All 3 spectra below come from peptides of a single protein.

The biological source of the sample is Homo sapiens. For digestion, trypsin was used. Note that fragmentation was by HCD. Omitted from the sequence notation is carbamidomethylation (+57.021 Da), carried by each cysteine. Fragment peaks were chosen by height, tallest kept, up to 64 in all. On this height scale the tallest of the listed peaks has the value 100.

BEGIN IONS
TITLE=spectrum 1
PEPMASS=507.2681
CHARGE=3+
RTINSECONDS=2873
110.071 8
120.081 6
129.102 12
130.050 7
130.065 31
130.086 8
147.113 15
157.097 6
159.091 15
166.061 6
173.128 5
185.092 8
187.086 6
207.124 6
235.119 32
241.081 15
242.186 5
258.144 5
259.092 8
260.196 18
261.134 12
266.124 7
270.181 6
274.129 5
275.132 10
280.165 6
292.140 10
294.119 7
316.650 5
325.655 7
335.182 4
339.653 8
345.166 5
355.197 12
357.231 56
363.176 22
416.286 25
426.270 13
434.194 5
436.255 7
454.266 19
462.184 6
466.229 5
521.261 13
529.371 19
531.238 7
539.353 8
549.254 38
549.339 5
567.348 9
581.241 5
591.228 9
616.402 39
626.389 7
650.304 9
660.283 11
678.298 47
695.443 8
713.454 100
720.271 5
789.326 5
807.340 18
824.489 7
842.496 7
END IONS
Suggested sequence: PHGAWEEPSLGVLK (99%)
Explained peaks:
147.113	y1
260.196	y2
416.286	y4
529.371	y5
616.402	y6
713.454	y7
357.231	y7^2
842.496	y8
235.119	b2
292.140	b3
363.176	b4
549.254	b5
275.132	b5^2
678.298	b6
339.653	b6^2
807.340	b7
129.102	y1-18
130.086	y1-17
242.186	y2-18
695.443	y7-18
824.489	y8-18
274.129	b3-18
345.166	b4-18
266.124	b5-18^2
660.283	b6-18
789.326	b7-18
207.124	a2
335.182	a4
521.261	a5
650.304	a6
157.097	internal GV
185.092	internal PS
241.081	internal EE-18
258.144	internal SLG
259.092	internal EE
270.181	internal LGV
355.197	internal PSLG
454.266	internal PSLGV
567.348	internal PSLGVL
110.071	immonium H
159.091	immonium W

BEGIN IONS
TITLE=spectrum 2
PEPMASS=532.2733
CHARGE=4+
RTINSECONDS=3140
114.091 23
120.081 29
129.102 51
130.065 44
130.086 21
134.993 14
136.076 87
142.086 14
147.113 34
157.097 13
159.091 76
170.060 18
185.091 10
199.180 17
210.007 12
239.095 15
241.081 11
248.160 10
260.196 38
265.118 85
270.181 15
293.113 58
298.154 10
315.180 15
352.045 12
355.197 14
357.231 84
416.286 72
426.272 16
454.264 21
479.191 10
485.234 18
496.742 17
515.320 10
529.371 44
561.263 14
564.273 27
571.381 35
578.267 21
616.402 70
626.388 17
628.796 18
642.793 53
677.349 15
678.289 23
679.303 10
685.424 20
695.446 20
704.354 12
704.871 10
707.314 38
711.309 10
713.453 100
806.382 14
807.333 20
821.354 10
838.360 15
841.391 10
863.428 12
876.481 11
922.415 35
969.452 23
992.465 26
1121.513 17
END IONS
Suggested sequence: YEWKPHGAWEEPSLGVLK (99%)
Explained peaks:
147.113	y1
260.196	y2
416.286	y4
529.371	y5
616.402	y6
713.453	y7
357.231	y7^2
293.113	b2
479.191	b3
841.391	b6
969.452	b8
485.234	b8^2
578.267	b9^2
642.793	b10^2
707.314	b11^2
129.102	y1-18
130.086	y1-17
695.446	y7-18
265.118	a2
157.097	internal GV
185.091	internal PS
270.181	internal LGV
315.180	internal WK
355.197	internal PSLG
454.264	internal PSLGV
136.076	immonium Y
159.091	immonium W

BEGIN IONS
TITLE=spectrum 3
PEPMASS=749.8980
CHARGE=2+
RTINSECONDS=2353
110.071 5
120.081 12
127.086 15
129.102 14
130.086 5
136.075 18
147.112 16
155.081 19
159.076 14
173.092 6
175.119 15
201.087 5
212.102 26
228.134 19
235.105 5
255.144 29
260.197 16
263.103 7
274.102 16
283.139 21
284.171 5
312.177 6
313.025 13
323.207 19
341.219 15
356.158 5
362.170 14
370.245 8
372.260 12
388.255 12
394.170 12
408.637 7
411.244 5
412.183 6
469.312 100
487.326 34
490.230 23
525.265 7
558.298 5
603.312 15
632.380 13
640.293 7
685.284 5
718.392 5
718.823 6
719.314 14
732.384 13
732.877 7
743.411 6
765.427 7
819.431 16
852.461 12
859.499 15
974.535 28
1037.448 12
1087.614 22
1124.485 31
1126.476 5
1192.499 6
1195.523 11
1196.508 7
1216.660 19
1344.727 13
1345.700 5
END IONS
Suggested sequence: GPGAELDVQYPPKK (99%)
Explained peaks:
147.112	y1
372.260	y3
469.312	y4
632.380	y5
859.499	y7
974.535	y8
1087.614	y9
1216.660	y10
1344.727	y12
155.081	b2
212.102	b3
283.139	b4
412.183	b5
525.265	b6
640.293	b7
129.102	y1-18
130.086	y1-17
743.411	y6-17
394.170	b5-18
127.086	a2
255.144	a4
173.092	internal AE-28
201.087	internal AE
228.134	internal VQ
323.207	internal PPK
136.075	immonium Y

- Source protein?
  B-cell receptor CD22 (CD22, P20273).

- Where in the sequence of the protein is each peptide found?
  GPGAELDVQYPPKK (408-421), YEWKPHGAWEEPSLGVLK (454-471), PHGAWEEPSLGVLK (458-471).

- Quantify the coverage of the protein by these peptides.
  4% (32 of 847 residues).